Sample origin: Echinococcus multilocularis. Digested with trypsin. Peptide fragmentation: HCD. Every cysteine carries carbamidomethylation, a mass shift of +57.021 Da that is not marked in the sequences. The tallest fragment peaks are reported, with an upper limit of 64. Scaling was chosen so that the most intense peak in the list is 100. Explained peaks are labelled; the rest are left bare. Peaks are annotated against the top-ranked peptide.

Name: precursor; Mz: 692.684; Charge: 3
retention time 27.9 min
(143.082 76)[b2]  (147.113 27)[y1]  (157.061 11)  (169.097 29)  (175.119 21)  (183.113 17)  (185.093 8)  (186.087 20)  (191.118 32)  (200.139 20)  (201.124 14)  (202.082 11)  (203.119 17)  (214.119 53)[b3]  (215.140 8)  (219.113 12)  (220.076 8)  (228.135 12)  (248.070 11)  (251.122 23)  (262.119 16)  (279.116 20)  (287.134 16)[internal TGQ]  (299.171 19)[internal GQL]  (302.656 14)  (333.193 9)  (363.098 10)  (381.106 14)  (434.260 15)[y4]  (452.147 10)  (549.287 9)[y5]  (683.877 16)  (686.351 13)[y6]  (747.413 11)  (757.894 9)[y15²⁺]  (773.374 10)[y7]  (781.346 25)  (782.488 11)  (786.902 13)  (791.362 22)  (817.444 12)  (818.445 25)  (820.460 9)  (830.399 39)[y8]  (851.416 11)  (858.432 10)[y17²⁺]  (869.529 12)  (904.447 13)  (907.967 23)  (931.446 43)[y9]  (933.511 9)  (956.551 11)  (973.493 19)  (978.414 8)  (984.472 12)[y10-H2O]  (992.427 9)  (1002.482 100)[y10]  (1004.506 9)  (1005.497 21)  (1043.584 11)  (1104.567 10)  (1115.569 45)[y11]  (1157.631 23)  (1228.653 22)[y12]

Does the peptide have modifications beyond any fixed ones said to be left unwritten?
Negative.

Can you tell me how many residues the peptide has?
Its length is 21 residues.

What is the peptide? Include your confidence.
{"AAAFNSTGQLIATGSHDSSIK": "99%"}

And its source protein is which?
Cleavage stimulation factor 50 kDa subunit (EmuJ_000392300, A0A068Y2T9), residues 109 to 129.

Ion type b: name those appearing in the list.
b2 and b3.